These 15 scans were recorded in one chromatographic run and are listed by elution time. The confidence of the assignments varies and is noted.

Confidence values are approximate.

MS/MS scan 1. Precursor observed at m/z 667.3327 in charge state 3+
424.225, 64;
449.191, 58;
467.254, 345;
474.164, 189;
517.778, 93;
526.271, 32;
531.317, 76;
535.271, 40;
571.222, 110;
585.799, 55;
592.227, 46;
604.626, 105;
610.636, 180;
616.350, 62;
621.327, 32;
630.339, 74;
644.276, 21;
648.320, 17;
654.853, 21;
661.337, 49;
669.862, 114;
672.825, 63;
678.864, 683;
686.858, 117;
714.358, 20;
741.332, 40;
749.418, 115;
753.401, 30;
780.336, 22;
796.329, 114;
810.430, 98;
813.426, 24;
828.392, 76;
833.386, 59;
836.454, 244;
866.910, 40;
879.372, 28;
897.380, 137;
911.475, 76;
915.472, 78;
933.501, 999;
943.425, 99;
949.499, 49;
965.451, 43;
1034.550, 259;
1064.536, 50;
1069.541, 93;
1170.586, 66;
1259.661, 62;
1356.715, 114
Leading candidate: VAPNM[Oxidation]DPPQTPSAFMKPR
Estimated confidence: highly likely, 90%
Also possible: -
Modifications: oxidation on M5; Monoisotopic mass: 1998.9656 Da
Ions assigned: y4 at 531.317, y6 at 749.418, y7 at 836.454, y8 at 933.501, y8^2+ at 467.254, y9 at 1034.550, y9^2+ at 517.778, y11 at 1259.661, y11^2+ at 630.339, y12 at 1356.715, y12^2+ at 678.864, y15^2+ at 866.910, b6 at 644.276, b7 at 741.332, y11-H2O^2+ at 621.327, y12-H2O^2+ at 669.862, p-H2O^3+ at 661.337, int(PPQT) at 424.225, int(PNM[Oxidation]DP) at 571.222

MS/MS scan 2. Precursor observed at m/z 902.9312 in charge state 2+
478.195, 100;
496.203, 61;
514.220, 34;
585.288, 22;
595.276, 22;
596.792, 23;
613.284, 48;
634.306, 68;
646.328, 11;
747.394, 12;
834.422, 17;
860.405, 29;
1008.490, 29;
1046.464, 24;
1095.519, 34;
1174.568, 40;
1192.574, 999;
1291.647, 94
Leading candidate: EPASEVPSSSSISVDADK
Estimated confidence: highly likely, 90%
Also possible: -
Modifications: none; Monoisotopic mass: 1803.8374 Da; Cleavage: one end was not made by the enzyme
Ions assigned: y6 at 634.306, y7 at 747.394, y8 at 834.422, y10 at 1008.490, y11 at 1095.519, y12 at 1192.574, y12^2+ at 596.792, y13 at 1291.647, y13^2+ at 646.328, b5 at 514.220, b6 at 613.284, y12-H2O at 1174.568, b5-H2O at 496.203, b6-H2O at 595.276, a6 at 585.288

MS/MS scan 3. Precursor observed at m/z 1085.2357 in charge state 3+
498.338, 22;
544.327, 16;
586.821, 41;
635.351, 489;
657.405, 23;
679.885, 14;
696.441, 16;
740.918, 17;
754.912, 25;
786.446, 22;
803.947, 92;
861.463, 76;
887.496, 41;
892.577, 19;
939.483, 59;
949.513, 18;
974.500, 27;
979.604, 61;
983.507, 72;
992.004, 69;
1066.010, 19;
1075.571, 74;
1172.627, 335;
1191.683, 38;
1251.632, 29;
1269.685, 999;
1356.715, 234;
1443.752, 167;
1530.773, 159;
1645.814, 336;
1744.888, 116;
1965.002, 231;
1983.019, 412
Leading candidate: KQLKPTPVSPDGSTAVDSSSPPSTTELQIQR picked at isotope +2
Estimated confidence: almost certain, 99%
Also possible: -
Modifications: none; Monoisotopic mass: 3250.6681 Da
Ions assigned: y4 at 544.327, y5 at 657.405, y6 at 786.446, y7 at 887.496, y9 at 1075.571, y10 at 1172.627, y10^2+ at 586.821, y11 at 1269.685, y11^2+ at 635.351, y12 at 1356.715, y13 at 1443.752, y14 at 1530.773, y15 at 1645.814, y16 at 1744.888, b4 at 498.338, b6 at 696.441, b8 at 892.577, b9 at 979.604, b11 at 1191.683, b16^2+ at 803.947, b17^2+ at 861.463, b20 at 1983.019, b20^2+ at 992.004, b19-H2O^2+ at 939.483, b20-H2O at 1965.002, b20-NH3^2+ at 983.507

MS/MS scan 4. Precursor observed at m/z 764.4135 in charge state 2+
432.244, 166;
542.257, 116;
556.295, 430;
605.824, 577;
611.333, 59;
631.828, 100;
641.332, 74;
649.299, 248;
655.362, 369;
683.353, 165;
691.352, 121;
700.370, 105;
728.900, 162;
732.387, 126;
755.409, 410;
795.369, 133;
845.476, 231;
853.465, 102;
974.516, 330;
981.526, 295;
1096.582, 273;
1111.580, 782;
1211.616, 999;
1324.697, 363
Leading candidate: AFVVHELK[Carbamidomethyl]DDLGK
Estimated confidence: more likely than not, 65%
Also possible: AFVVHELKD[Carbamidomethyl]DLGK (less likely, 5%)
Ions assigned (best match): y4 at 432.244, y6 at 732.387, y7 at 845.476, y8 at 974.516, y9 at 1111.580, y9^2+ at 556.295, y10^2+ at 605.824, y11^2+ at 655.362, y12^2+ at 728.900, b6 at 683.353, b9 at 1096.582, b10 at 1211.616, b11 at 1324.697, b12^2+ at 691.352, p-H2O^2+ at 755.409

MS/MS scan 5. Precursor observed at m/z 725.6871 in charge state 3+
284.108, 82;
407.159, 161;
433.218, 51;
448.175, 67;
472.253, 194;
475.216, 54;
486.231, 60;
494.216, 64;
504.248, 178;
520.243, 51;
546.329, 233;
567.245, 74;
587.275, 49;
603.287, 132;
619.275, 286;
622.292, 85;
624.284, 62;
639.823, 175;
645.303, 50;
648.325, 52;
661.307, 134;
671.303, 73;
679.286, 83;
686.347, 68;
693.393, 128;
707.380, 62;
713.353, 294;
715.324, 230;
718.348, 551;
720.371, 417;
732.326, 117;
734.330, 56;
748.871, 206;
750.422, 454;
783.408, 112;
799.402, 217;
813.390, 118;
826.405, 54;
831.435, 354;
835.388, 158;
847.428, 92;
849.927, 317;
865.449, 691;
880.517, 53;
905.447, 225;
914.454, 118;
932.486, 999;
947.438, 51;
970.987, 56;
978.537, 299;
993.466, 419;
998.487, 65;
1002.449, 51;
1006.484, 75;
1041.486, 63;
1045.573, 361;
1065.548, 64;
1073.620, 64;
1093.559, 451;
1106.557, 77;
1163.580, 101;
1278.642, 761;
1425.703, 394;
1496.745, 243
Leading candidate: FSNQTTAFGQDLN[Deamidated]GFSSKPK
Estimated confidence: almost certain, 99%
Also possible: -
Modifications: deamidation on N13; Monoisotopic mass: 2174.0280 Da
Ions assigned: y5 at 546.329, y6 at 693.393, y7 at 750.422, y8 at 865.449, y9 at 978.537, y10 at 1093.559, y12 at 1278.642, y12^2+ at 639.823, y13 at 1425.703, y13^2+ at 713.353, y14 at 1496.745, y14^2+ at 748.871, y15^2+ at 799.402, y16^2+ at 849.927, y18^2+ at 970.987, y8-H2O at 847.428, y17-NH3^2+ at 905.447, b6-H2O at 661.307, b7-H2O at 732.326, int(N[Deamidated]GFS) at 407.159

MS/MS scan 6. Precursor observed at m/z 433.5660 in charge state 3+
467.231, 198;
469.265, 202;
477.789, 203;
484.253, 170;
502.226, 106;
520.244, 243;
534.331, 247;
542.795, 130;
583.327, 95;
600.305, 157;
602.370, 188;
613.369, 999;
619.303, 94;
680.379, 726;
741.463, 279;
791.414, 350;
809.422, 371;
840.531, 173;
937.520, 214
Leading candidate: VDFKEPVW[Trp->Kynurenin]FK
Estimated confidence: highly likely, 90%
Also possible: -
Modifications: oxidation to kynurenine on W8; Monoisotopic mass: 1297.6707 Da
Ions assigned: y3 at 484.253, y4 at 583.327, y5 at 680.379, y6 at 809.422, y7 at 937.520, y7^2+ at 469.265, y8^2+ at 542.795, y9^2+ at 600.305, b5 at 619.303, y3-NH3 at 467.231, y6-H2O at 791.414, int(DFKE) at 520.244

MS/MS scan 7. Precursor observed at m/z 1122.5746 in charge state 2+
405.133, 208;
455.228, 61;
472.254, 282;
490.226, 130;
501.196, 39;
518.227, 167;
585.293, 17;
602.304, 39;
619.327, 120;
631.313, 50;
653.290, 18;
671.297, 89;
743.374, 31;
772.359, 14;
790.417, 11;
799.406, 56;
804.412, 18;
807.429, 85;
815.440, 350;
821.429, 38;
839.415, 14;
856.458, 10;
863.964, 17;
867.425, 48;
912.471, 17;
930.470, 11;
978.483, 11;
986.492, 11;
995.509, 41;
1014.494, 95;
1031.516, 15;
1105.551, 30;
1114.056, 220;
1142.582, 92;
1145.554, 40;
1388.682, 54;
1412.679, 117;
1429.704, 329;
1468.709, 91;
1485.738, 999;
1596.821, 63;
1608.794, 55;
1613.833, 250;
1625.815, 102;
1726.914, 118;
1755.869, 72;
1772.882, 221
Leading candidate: W[Dioxidation]ADIIKPGSVNTDPVFPNNK
Estimated confidence: highly likely, 85%
Also possible: -
Modifications: dioxidation on W1; Monoisotopic mass: 2243.1222 Da
Ions assigned: y4 at 472.254, y5 at 619.327, y7 at 815.440, y8 at 930.470, y9 at 1031.516, y10 at 1145.554, y13 at 1388.682, y14 at 1485.738, y14^2+ at 743.374, y15 at 1613.833, y15^2+ at 807.429, y16 at 1726.914, y16^2+ at 863.964, b4 at 518.227, b5 at 631.313, b7 at 856.458, b13 at 1429.704, b15 at 1625.815, b16 at 1772.882, y4-NH3 at 455.228, y5-NH3 at 602.304, y8-H2O at 912.471, y9-NH3 at 1014.494, y14-NH3 at 1468.709, y15-NH3 at 1596.821, b13-NH3 at 1412.679, b15-NH3 at 1608.794, b15-H2O^2+ at 804.412, b16-NH3 at 1755.869, p-NH3^2+ at 1114.056

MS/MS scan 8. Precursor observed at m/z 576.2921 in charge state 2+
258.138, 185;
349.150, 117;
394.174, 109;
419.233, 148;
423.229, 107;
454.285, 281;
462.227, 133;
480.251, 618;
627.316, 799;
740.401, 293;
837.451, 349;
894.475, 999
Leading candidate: EQGPLFGFT[Formyl]K
Estimated confidence: highly likely, 85%
Also possible: -
Modifications: formylation on T9; Monoisotopic mass: 1150.5659 Da
Ions assigned: y3 at 423.229, y4 at 480.251, y5 at 627.316, y6 at 740.401, y7 at 837.451, y7^2+ at 419.233, y8 at 894.475, y4-H2O at 462.227, b4-H2O at 394.174

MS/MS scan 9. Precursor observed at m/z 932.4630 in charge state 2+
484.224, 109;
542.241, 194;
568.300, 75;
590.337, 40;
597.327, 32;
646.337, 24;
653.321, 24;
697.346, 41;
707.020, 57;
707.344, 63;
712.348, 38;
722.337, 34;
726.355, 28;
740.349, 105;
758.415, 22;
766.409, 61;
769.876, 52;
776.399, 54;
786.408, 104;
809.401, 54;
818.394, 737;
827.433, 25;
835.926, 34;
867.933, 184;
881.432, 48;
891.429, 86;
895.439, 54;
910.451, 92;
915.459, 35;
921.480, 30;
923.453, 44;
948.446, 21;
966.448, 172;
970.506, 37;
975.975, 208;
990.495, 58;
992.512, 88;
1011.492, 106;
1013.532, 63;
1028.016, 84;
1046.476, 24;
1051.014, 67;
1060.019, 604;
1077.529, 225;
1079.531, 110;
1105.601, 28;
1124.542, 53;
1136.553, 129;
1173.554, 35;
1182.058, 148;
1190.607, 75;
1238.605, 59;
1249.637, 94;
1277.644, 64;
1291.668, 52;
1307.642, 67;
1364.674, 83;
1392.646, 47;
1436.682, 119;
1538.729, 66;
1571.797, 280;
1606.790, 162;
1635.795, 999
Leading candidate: EVPSSSSISVDADKM[Oxidation]APK
Estimated confidence: highly likely, 85%
Also possible: -
Modifications: oxidation on M15; Monoisotopic mass: 1862.8932 Da; Cleavage: one end was not made by the enzyme
Ions assigned: y5 at 590.337, y7 at 776.399, y8 at 891.429, y9 at 990.495, y10 at 1077.529, y11 at 1190.607, y12 at 1277.644, y13 at 1364.674, y14^2+ at 726.355, y15 at 1538.729, y15^2+ at 769.876, y16 at 1635.795, y16^2+ at 818.394, y17^2+ at 867.933, y8-CH4SO at 827.433, y10-CH4SO at 1013.532, y16-CH4SO at 1571.797, y16-H2O^2+ at 809.401, p-H2O^2+ at 923.453

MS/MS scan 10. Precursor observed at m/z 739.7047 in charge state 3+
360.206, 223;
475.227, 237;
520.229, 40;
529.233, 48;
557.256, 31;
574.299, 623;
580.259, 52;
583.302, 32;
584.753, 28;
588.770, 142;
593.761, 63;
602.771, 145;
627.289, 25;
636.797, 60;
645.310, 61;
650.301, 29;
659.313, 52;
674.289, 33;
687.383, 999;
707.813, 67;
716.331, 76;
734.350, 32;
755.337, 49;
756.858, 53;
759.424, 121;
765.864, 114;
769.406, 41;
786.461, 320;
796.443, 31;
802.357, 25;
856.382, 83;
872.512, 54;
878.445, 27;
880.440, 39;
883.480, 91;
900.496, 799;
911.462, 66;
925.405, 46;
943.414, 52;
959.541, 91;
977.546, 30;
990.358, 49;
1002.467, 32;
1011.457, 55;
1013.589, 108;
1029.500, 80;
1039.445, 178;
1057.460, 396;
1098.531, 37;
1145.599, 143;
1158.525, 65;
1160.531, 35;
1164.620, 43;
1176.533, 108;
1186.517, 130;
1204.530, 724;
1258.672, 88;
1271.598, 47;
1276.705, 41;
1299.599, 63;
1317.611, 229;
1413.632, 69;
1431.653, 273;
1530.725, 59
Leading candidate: SSSLQS[Formyl]HTSNFLNVLVDANR
Estimated confidence: less likely, 20%
Also possible: SS[Formyl]SLQSHTSNFLNVLVDANR (less likely, 20%); SSS[Formyl]LQSHTSNFLNVLVDANR (less likely, 20%); S[Formyl]SSLQSHTSNFLNVLVDANR (less likely, 20%)
Ions assigned (best match): y3 at 360.206, y4 at 475.227, y5 at 574.299, y6 at 687.383, y7 at 786.461, y8 at 900.496, y9 at 1013.589, b7 at 755.337, b8 at 856.382, b9 at 943.414, b10 at 1057.460, b10^2+ at 529.233, b11 at 1204.530, b11^2+ at 602.771, b12 at 1317.611, b12^2+ at 659.313, b13 at 1431.653, b13^2+ at 716.331, b14 at 1530.725, b14^2+ at 765.864, y8-NH3 at 883.480, b9-H2O at 925.405, b10-H2O at 1039.445, b10-H2O^2+ at 520.229, b11-H2O at 1186.517, b11-H2O^2+ at 593.761, b12-H2O at 1299.599, b12-H2O^2+ at 650.301, b13-H2O at 1413.632, b13-NH3^2+ at 707.813, b14-H2O^2+ at 756.858, a11 at 1176.533

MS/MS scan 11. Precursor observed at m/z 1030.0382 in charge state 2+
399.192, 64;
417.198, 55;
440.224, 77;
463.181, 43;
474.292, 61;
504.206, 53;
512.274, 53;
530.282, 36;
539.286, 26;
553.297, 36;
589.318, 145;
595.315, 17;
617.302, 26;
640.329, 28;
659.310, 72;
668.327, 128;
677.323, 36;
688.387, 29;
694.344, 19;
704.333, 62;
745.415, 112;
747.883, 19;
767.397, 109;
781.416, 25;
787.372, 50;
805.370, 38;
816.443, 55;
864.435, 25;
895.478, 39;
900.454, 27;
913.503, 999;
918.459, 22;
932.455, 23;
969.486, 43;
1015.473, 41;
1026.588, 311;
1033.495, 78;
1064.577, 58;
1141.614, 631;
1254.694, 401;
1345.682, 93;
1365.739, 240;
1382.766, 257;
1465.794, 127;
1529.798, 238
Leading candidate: TIDSLM[Oxidation]QLDLPAGVDVEVK
Estimated confidence: almost certain, 99%
Also possible: -
Modifications: oxidation on M6; Monoisotopic mass: 2058.0555 Da; Cleavage: one end was not made by the enzyme
Ions assigned: y4 at 474.292, y5 at 589.318, y6 at 688.387, y7 at 745.415, y8 at 816.443, y9 at 913.503, y10 at 1026.588, y11 at 1141.614, y12 at 1254.694, y13 at 1382.766, y14 at 1529.798, b4 at 417.198, b5 at 530.282, b6 at 677.323, b7 at 805.370, b8 at 918.459, b9 at 1033.495, y9-H2O at 895.478, y13-NH3 at 1365.739, y14-CH4SO at 1465.794, b4-H2O at 399.192, b5-H2O at 512.274, b6-H2O at 659.310, b7-H2O at 787.372, b8-H2O at 900.454, b9-CH4SO at 969.486, b9-H2O at 1015.473, int(PAGVDV) at 539.286

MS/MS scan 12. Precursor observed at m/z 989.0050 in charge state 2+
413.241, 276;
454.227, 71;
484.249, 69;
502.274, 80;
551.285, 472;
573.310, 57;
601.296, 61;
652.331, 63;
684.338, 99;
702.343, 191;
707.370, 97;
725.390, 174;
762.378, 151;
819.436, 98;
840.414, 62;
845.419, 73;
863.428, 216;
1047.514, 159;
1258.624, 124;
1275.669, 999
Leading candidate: EAPVGFTPPQLDPNTPSPI
Estimated confidence: highly likely, 90%
Also possible: -
Modifications: none; Monoisotopic mass: 1975.9891 Da; Cleavage: one end was not made by the enzyme
Ions assigned: y4 at 413.241, y7 at 725.390, y8 at 840.414, y12 at 1275.669, b5 at 454.227, b6 at 601.296, b7 at 702.343, y7-H2O at 707.370, y12-NH3 at 1258.624, b7-H2O at 684.338, int(PPQLD) at 551.285

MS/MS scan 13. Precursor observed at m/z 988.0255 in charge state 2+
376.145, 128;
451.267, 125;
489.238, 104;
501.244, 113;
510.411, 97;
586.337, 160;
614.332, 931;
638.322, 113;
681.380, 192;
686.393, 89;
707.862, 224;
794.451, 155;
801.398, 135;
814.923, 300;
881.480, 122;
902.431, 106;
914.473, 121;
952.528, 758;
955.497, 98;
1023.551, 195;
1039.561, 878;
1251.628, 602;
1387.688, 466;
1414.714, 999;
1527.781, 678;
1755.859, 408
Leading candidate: KGEWLPGLASPDYLTGSLA
Estimated confidence: highly likely, 90%
Also possible: -
Modifications: none; Monoisotopic mass: 1974.0098 Da; Cleavage: one end was not made by the enzyme
Ions assigned: b4 at 501.244, b5 at 614.332, b8 at 881.480, b9 at 952.528, b10 at 1039.561, b12 at 1251.628, b13 at 1414.714, b13^2+ at 707.862, b14 at 1527.781, b15^2+ at 814.923, b17-NH3 at 1755.859, a5 at 586.337, int(PDYL) at 489.238

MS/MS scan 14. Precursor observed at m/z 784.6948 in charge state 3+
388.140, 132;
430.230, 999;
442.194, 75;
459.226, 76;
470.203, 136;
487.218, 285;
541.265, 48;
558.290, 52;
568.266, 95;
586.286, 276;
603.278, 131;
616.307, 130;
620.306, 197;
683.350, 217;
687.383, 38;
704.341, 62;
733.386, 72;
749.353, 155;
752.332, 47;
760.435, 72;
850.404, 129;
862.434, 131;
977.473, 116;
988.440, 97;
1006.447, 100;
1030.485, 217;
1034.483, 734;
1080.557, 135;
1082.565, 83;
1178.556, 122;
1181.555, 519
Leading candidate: SGDQVVYTSSFFGDELW[Trp->Kynurenin]PADK
Estimated confidence: highly likely, 90%
Also possible: -
Modifications: oxidation to kynurenine on W17; Monoisotopic mass: 2351.0594 Da
Ions assigned: y4 at 430.230, y5 at 620.306, y6 at 733.386, y7 at 862.434, y8 at 977.473, y9 at 1034.483, y10 at 1181.555, b5 at 487.218, b6 at 586.286, b7 at 749.353, b8 at 850.404, y5-NH3 at 603.278, b6-H2O at 568.266, b10-H2O at 1006.447, a5 at 459.226, a6 at 558.290

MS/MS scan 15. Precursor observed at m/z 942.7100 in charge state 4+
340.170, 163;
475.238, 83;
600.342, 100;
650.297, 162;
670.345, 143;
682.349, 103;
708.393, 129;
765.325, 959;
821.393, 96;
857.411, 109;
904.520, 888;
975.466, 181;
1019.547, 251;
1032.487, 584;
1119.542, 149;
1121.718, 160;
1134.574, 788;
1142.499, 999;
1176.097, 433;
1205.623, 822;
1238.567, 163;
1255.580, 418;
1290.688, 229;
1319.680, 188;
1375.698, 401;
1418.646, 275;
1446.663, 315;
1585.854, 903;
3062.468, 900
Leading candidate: IN[Deamidated]GLDGVGEGNDLYPGGQYFDPLGLADDPVTFAELK
Estimated confidence: more likely than not, 80%
Also possible: -
Ions assigned: y6 at 708.393, y8 at 904.520, y9 at 1019.547, y10 at 1134.574, y11 at 1205.623, y15 at 1585.854, b7 at 670.345, b12 at 1142.499, b13 at 1255.580, b14 at 1418.646, b13-NH3 at 1238.567, int(PGGQYF) at 650.297

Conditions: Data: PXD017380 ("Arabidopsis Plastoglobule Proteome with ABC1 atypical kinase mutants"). The sample analysed here came from Arabidopsis thaliana. Recorded for this sample: strain: Col-0; time: 2.5 weeks growth; medium: soil, 16 hour photoperiod. Digestion: trypsin. Instrument used: Q Exactive.